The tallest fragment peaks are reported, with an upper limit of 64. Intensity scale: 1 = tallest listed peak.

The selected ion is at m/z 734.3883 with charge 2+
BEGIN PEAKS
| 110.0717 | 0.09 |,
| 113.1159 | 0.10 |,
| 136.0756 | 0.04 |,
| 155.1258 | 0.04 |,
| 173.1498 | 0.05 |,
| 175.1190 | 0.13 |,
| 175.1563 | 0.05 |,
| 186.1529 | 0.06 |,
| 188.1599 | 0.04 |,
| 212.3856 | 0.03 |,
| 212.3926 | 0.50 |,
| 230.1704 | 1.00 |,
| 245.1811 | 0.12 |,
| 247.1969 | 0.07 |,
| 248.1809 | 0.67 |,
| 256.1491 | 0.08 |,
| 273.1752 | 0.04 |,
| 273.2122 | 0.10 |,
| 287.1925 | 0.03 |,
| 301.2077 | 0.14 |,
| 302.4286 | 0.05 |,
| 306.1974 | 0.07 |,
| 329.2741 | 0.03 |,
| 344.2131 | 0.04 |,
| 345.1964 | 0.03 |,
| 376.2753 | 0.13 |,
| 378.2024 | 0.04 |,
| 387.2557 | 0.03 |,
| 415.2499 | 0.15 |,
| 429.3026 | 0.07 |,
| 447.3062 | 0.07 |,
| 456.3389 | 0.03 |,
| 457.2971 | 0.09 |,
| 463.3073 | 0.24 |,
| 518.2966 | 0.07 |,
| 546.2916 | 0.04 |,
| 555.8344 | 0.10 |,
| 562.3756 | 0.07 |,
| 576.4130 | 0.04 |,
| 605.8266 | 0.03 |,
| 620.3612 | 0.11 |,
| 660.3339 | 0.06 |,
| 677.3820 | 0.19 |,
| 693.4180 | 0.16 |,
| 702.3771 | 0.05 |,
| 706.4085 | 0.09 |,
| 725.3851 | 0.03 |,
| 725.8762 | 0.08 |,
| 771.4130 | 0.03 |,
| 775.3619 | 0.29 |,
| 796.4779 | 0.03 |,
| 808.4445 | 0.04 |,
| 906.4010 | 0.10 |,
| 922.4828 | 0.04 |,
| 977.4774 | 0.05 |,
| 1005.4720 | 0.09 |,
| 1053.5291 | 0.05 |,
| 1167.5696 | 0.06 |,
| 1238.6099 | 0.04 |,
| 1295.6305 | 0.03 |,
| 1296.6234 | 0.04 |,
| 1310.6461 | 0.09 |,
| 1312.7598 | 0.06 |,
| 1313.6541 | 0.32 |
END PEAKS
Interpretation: (tmt)-ANMNDMVSK(tmt)
Confidence in the match: high, 99%
Modified residues: a TMT 6/10/11-plex tag on the N-terminus and a TMT 6/10/11-plex tag on K9
Molecular formula: C55[13C]8H108N14[15N]2O19S2
Explained intensity: 43%
Bond coverage: 8 of 8
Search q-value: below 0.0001
From protein: Membrane-associated 30 kD protein-like (Synpcc7942_0794, Q31Q43)
Position in protein: 13-21
Order taken from the database: none
Assignments: [(230.1704, "whole tag"), (273.2122, "a(1)"), (301.2077, "b(1)"), (376.2753, "y(1)"), (387.2557, "a(2)"), (415.2499, "b(2)"), (463.3073, "y(2)"), (518.2966, "a(3)"), (546.2916, "b(3)"), (562.3756, "y(3)"), (660.3339, "b(4)"), (693.4180, "y(4)"), (725.3851, "precursor-18^2+"), (725.8762, "precursor-17^2+"), (775.3619, "b(5)"), (808.4445, "y(5)"), (906.4010, "b(6)"), (922.4828, "y(6)"), (977.4774, "a(7)"), (1005.4720, "b(7)"), (1053.5291, "y(7)"), (1167.5696, "y(8)")]

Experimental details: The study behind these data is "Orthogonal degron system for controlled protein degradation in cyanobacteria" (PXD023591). The sample was sourced from Synechococcus elongatus PCC 7942 = FACHB-805. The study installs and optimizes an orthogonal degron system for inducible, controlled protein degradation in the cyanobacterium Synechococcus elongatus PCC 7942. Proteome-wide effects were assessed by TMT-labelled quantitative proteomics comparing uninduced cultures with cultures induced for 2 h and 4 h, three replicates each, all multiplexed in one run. Experimental condition: strain: PCC 7942; method: TMT labelling, nanoLC-MS/MS Q Exactive HF-X, HCD DDA; mixed conditions: uninduced, 2 h induced, 4 h induced degron system (3 replicates each). The proteins had been digested by trypsin.